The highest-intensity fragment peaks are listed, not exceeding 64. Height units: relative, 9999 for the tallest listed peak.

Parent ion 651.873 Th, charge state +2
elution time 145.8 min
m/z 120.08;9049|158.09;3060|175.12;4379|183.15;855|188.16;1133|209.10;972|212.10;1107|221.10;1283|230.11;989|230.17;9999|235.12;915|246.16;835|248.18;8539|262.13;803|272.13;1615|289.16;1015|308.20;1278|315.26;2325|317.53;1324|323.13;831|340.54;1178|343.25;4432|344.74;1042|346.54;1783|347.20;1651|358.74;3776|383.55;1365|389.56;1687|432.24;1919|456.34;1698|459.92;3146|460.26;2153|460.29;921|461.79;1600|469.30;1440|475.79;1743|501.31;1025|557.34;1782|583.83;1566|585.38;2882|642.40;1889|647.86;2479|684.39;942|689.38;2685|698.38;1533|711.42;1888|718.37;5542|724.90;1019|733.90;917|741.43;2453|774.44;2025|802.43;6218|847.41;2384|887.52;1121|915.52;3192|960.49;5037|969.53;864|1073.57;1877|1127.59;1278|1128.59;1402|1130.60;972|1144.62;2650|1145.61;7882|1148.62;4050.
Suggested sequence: (+229.16)-LLEGC(+57.02)LVGGR
Chance of being right: 0.99
Modifications: a TMT 6/10/11-plex tag on the N-terminus and carbamidomethylation on C5
Share of listed intensity explained: 39%
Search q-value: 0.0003
Source protein: NADH dehydrogenase [ubiquinone] flavoprotein 1, mitochondrial (NDUFV1, P49821)
Residues: 138-147
Assigned peaks: {"175.12": "y1+", "289.16": "y3+", "501.31": "y5+", "718.37": "y7+", "847.41": "y8+", "960.49": "y9+", "343.25": "b1+", "456.34": "b2+", "585.38": "b3+", "642.40": "b4+", "802.43": "b5+", "915.52": "b6+", "158.09": "y1-NH3+", "272.13": "y3-NH3+", "315.26": "a1+", "774.44": "a5+", "887.52": "a6+", "230.17": "tag ion"}

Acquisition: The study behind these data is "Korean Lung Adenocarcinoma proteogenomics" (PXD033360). The specimen is from Homo sapiens. The sample: material: lung tissue; clinical group: never-smoker lung adenocarcinoma without EGFR or ALK alteration; extract: tryptic peptides, high-pH reversed-phase fraction, global proteome; fraction: 8. Proteins were digested with trypsin. Precursors were fragmented using HCD; instrument: Q Exactive.